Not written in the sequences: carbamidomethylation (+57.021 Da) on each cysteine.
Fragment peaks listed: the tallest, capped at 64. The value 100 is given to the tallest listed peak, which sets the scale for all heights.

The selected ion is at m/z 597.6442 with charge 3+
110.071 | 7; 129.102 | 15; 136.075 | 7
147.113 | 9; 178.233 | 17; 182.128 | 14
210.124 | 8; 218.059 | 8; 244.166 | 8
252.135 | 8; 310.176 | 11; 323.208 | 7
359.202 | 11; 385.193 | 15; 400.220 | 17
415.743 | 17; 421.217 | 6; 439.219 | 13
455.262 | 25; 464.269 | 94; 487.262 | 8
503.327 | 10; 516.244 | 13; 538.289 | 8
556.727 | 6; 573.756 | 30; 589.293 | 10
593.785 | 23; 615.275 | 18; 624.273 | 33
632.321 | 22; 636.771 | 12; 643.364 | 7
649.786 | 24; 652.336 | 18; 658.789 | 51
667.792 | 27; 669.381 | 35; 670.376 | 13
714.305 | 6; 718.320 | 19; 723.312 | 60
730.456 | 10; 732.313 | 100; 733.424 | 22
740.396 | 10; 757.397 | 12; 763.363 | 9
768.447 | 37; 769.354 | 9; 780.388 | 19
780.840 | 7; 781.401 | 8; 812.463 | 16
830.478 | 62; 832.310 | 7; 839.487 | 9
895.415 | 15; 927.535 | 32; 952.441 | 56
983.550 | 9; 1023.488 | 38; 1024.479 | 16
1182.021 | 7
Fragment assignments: y1-H2O = 129.102, imm(Y) = 136.075, y1 = 147.113, b2 = 218.059, y2 = 310.176, y3 = 439.219, y4 = 538.289, y5 = 652.336, b6 = 669.381, y6-NH3 = 763.363, b7 = 768.447, y6 = 780.388, b8 = 839.487, y7 = 895.415, y8 = 952.441, y9 = 1023.488
Putative peptide: GCLKPIVAGDQNVEYK - 0.99
Mods: only the fixed ones
Chemical formula: C78H127N21O25S
Monoisotopic mass: 1789.9033 Da
Precursor error: +4.2 ppm
Intensity explained: 24%
Bonds covered: 11 of 15
Neutral mass: 1789.911 Da
Order not fixed by the main ion series: G1-C2, L3-I6

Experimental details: The protein sample was treated with trypsin for digestion. MS/MS on Orbitrap Fusion Lumos, fragmentation by HCD.